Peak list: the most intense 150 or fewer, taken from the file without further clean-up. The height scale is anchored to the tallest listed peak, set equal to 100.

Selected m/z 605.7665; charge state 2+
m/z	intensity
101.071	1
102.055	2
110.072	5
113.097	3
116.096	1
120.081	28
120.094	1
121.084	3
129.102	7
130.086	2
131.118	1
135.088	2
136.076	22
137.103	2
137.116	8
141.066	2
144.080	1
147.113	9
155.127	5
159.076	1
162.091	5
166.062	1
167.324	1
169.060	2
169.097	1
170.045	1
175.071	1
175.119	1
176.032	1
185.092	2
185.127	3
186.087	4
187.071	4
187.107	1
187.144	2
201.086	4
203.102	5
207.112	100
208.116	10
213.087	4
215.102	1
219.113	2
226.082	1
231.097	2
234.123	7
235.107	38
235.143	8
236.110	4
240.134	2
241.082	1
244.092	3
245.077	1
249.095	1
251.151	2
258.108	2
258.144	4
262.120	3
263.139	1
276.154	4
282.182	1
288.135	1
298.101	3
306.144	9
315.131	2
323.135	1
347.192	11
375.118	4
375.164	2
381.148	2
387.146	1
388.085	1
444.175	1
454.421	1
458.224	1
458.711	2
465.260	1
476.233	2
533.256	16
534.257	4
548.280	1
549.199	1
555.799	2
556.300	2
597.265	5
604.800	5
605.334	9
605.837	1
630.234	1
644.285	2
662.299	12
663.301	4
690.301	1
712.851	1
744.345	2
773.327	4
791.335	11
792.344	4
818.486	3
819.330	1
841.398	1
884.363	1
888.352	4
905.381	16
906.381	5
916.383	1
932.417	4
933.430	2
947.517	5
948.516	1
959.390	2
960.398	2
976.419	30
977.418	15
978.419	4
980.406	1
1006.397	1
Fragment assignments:
147.113 y1 +K
276.154 y2 +Q[Deamidated]
347.192 y3 +A
476.233 y4 +E
533.256 y5 +G
662.299 y6 +E
791.335 y7 +E
905.381 y8 +N
976.419 y9 +A
235.107 b2 +SF
306.144 b3 +A
129.102 y1-H2O
130.086 y1-NH3
258.144 y2-H2O
458.224 y4-H2O
644.285 y6-H2O
773.327 y7-H2O
888.352 y8-NH3
959.390 y9-NH3
288.135 b3-H2O
207.112 a2
159.076 int EG-CO
169.060 int EG-H2O
186.087 int AN
187.071 int EG
201.086 int EA
219.113 int FA
226.082 int NE-H2O
244.092 int NE
258.108 int GEA
315.131 int ANE
444.175 int ANEE
102.055 imm. E
120.081 imm. F
121.084 imm. F isotope
208.116 a2 isotope
236.110 b2 isotope
534.257 y5 isotope
663.301 y6 isotope
792.344 y7 isotope
906.381 y8 isotope
960.398 y9-NH3 isotope
977.418 y9 isotope
978.419 y9 2nd isotope
Possible sequences: {"SFANEEGEAQ[Deamidated]K": "firm, 99%"}
PTMs: deamidation on Q10
Formula: C50H75N13O22
Precursor mass error: +2.9 ppm
Protein: Antigen peptide transporter 1 (TAP1, Q03518)
Position in protein: 379-389
Measured neutral mass: 1209.518 Da
Residues the ladder does not order: S1-F2

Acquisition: The sample under study is from Homo sapiens. FFPE slices deparaffinised, lysed in SDS/DTT, mixed with super-SILAC standard, FASP trypsin digestion, six-fraction SAX (pH 11–3), C18 StageTips; nanoLC on 50 cm C18 column, Q Exactive data-dependent HCD (top10 batch 1, top5 batch 2). Recorded for this sample: material: formalin-fixed paraffin-embedded tumor tissue; clinical group: diffuse large B-cell lymphoma; mixed: patient tumor and super-SILAC cell line standard; extract: tryptic peptides, strong anion exchange fractionation. The protein sample was treated with trypsin for digestion. Dissociation method: HCD.